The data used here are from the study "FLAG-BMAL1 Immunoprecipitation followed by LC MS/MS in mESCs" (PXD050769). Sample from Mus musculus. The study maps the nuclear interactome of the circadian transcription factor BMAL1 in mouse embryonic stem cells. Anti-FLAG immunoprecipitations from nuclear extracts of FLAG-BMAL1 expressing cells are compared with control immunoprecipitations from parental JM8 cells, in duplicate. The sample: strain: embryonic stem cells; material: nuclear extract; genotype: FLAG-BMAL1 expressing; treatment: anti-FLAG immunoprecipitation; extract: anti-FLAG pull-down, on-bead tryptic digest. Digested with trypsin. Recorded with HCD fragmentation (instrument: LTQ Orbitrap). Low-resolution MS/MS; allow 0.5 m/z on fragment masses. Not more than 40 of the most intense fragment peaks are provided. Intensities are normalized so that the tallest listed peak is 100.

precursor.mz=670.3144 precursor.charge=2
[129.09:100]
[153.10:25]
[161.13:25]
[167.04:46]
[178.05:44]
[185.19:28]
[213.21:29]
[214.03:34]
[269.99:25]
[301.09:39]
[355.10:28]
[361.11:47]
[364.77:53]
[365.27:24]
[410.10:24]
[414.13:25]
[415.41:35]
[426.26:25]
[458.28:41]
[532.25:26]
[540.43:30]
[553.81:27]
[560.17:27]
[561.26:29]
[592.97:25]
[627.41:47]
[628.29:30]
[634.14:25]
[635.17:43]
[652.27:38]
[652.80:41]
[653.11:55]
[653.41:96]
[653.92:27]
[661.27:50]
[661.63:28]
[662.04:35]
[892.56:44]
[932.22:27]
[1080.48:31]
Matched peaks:
361.11 → y(3)
561.26 → y(5)
892.56 → y(8)
1080.48 → y(10)
129.09 → y(1)-H2O
532.25 → b(5)-NH3
661.27 → parent-H2O²⁺
Rank 1: QMGMTDDLSTIK
Assignment confidence: 90%
Share of listed intensity explained: 22%
Cleavages seen: 4 of 11
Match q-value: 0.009
Protein: Cyclin-dependent kinase 13 (Cdk13, Q69ZA1)
Residues the ladder does not order: Q1-M2, G3-M4, T5-D7, L8-S9, T10-K12